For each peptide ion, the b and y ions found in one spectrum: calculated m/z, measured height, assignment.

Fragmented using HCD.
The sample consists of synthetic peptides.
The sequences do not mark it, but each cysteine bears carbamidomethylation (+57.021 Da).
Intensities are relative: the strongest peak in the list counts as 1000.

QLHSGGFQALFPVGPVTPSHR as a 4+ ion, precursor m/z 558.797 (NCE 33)
(175.119, 125) y1
(242.150, 30) b2
(248.635, 92) y4++
(299.159, 23) y5++
(312.178, 28) y2
(349.530, 74) y10+++
(364.180, 61) b7++
(379.209, 41) b3
(397.219, 135) y7++
(398.552, 33) y11+++
(399.210, 58) y3
(425.730, 264) y8++
(428.209, 315) b8++
(463.728, 317) b9++
(466.241, 28) b4
(475.264, 88) y9++
(496.263, 516) y4
(520.270, 78) b10++
(523.791, 1000) y10++
(580.284, 74) b6
(593.804, 43) b11++
(597.310, 717) y5
(597.325, 717) y11++
(696.379, 70) y6
(727.352, 193) b7
(793.432, 214) y7
(850.453, 604) y8
(855.411, 103) b8
(926.448, 285) b9
(949.521, 144) y9
(1039.532, 124) b10
(1046.574, 85) y10
(1186.600, 29) b11

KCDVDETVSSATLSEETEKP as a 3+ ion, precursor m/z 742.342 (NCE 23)
(116.071, 1000) y1
(244.166, 251) y2
(424.676, 103) b7++
(474.211, 128) b8++
(517.727, 102) b9++
(596.761, 111) b11++
(647.285, 182) b12++
(689.341, 234) y13++
(732.341, 178) y6
(747.298, 186) b6
(819.373, 616) y7
(848.345, 243) b7
(932.457, 225) y8
(947.414, 459) b8
(991.431, 142) b18++
(1033.505, 334) y9
(1055.478, 270) b19++
(1192.515, 123) b11

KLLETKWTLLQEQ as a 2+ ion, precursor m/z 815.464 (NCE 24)
(147.076, 295) y1
(242.186, 112) b2
(276.119, 307) y2
(355.270, 107) b3
(404.178, 347) y3
(484.313, 147) b4
(517.262, 208) y4
(557.337, 17) b9++
(585.361, 90) b5
(613.879, 62) b10++
(630.346, 99) y5
(677.908, 304) b11++
(713.456, 150) b6
(731.393, 89) y6
(742.430, 1000) b12++
(751.417, 67) y12++
(899.535, 126) b7
(917.473, 78) y7
(1000.583, 120) b8
(1045.568, 56) y8
(1113.667, 224) b9
(1146.615, 112) y9
(1226.751, 354) b10
(1275.658, 79) y10
(1354.809, 184) b11
(1388.742, 99) y11
(1483.852, 45) b12
(1501.826, 36) y12

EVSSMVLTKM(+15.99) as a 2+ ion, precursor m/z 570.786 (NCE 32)
(166.053, 980) y1
(229.118, 389) b2
(294.148, 811) y2
(316.150, 38) b3
(369.698, 28) y6++
(395.196, 968) y3
(403.182, 33) b4
(413.214, 19) y7++
(508.280, 1000) y4
(534.223, 45) b5
(607.348, 709) y5
(738.389, 251) y6
(825.421, 243) y7
(912.453, 642) y8
(975.518, 37) b9

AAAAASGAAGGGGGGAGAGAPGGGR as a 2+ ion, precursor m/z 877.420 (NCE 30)
(143.081, 74) b2
(175.119, 34) y1
(214.119, 290) b3
(232.140, 24) y2
(285.156, 354) b4
(289.162, 37) y3
(346.183, 47) y4
(356.193, 174) b5
(443.236, 1000) y5
(500.246, 257) b7
(514.273, 95) y6
(556.763, 18) y16++
(571.283, 510) b8
(571.295, 510) y7
(592.282, 34) y17++
(627.800, 11) y18++
(642.321, 170) b9
(642.332, 170) y8
(656.311, 16) y19++
(699.342, 249) b10
(699.353, 249) y9
(699.827, 35) y20++
(735.346, 36) y21++
(756.363, 24) b11
(770.390, 63) y10
(770.864, 12) y22++
(806.383, 13) y23++
(813.385, 20) b12
(827.412, 91) y11
(870.406, 20) b13
(884.433, 111) y12
(927.428, 13) b14
(941.455, 155) y13
(984.449, 20) b15
(998.476, 211) y14
(1055.486, 343) b16
(1055.498, 343) y15
(1112.508, 892) b17
(1112.519, 892) y16
(1183.545, 606) b18
(1183.556, 606) y17
(1240.567, 28) b19
(1254.593, 179) y18
(1311.604, 384) b20
(1311.615, 384) y19
(1398.647, 367) y20
(1469.684, 142) y21
(1540.721, 14) y22

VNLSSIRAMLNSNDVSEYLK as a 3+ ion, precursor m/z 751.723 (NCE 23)
(147.113, 50) y1
(214.119, 688) b2
(260.197, 28) y2
(327.203, 238) b3
(414.235, 57) b4
(421.248, 22) b8++
(423.260, 35) y3
(484.240, 22) y8++
(486.768, 50) b9++
(501.267, 7) b5
(527.756, 22) y9++
(543.310, 59) b10++
(552.303, 28) y4
(584.778, 59) y10++
(600.332, 76) b11++
(639.335, 144) y5
(641.320, 54) y11++
(643.848, 83) b12++
(700.869, 24) b13++
(738.403, 115) y6
(758.383, 76) b14++
(807.917, 28) b15++
(820.409, 73) y14++
(841.489, 31) b8
(853.430, 109) y7
(876.951, 106) y15++
(915.954, 12) b17++
(920.467, 323) y16++
(963.983, 1000) y17++
(967.473, 113) y8
(972.530, 88) b9
(997.486, 30) b18++
(1020.525, 874) y18++
(1054.028, 11) b19++
(1054.505, 148) y9
(1077.547, 197) y19++
(1085.614, 67) b10
(1168.548, 116) y10
(1199.656, 13) b11
(1281.632, 41) y11
(1286.688, 10) b12

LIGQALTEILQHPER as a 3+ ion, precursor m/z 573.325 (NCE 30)
(175.119, 87) y1
(227.175, 296) b2
(284.197, 128) b3
(401.214, 279) y3
(511.275, 97) y8++
(538.273, 268) y4
(561.799, 172) y9++
(618.341, 235) y10++
(653.859, 334) y11++
(666.332, 189) y5
(746.399, 1000) y13++
(779.416, 211) y6
(802.941, 185) y14++
(892.500, 91) y7
(1021.543, 144) y8
(1122.590, 225) y9

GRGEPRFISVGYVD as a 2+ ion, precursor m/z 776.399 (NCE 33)
(134.045, 16) y1
(214.130, 184) b2
(233.113, 288) y2
(271.151, 53) b3
(396.177, 31) y3
(400.194, 1000) b4
(400.712, 55) b7++
(453.198, 18) y4
(457.254, 95) b8++
(500.770, 109) b9++
(550.304, 126) b10++
(578.815, 188) b11++
(653.348, 60) b6
(660.346, 780) b12++
(709.881, 798) b13++
(747.889, 37) y13++
(752.383, 21) y7
(1055.552, 38) y9
(1152.605, 644) y10
(1156.622, 22) b11
(1319.686, 21) b12
(1338.669, 169) y12

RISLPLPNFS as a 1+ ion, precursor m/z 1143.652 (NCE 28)
(357.224, 217) b3
(464.214, 620) y4
(470.309, 515) b4
(674.351, 384) y6
(680.445, 492) b6
(891.541, 230) b8
(1038.609, 1000) b9

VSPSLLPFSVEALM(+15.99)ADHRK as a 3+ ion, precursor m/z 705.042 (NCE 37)
(147.113, 125) y1
(187.108, 205) b2
(220.640, 44) y3++
(303.214, 81) y2
(440.273, 1000) y3
(543.772, 31) y9++
(555.300, 100) y4
(626.337, 128) y5
(636.822, 122) y11++
(710.356, 136) y12++
(758.882, 347) y13++
(773.372, 160) y6
(815.424, 96) y14++
(886.456, 111) y7
(957.493, 180) y8
(1086.536, 153) y9
(1185.604, 41) y10
(1272.636, 136) y11
(1419.705, 38) y12
(1516.758, 95) y13